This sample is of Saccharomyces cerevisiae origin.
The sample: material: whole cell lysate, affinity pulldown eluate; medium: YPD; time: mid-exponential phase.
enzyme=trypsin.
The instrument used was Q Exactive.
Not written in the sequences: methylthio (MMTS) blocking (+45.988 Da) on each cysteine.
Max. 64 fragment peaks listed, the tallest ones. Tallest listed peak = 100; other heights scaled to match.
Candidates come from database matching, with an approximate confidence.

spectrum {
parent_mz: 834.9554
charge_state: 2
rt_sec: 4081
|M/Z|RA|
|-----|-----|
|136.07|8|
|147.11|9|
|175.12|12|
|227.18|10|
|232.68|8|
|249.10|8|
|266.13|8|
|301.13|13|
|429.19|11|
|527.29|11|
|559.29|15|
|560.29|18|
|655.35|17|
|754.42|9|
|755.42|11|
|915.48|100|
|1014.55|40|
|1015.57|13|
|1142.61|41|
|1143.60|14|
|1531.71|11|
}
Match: LLYHQVPSEIEGKR 0.90
PTMs: none; Precursor error: -2.0 ppm; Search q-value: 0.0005; Observed mass: 1667.896 Da
Fragment annotation: y_8 = 915.48; y_10 = 1142.61; y_9 = 1014.55; b_5 = 655.35; internal-YH = 301.13; y_1 = 175.12; internal-YHQ = 429.19; b_4 = 527.29; b_2 = 227.18; b_6 = 754.42; Imm-Y = 136.07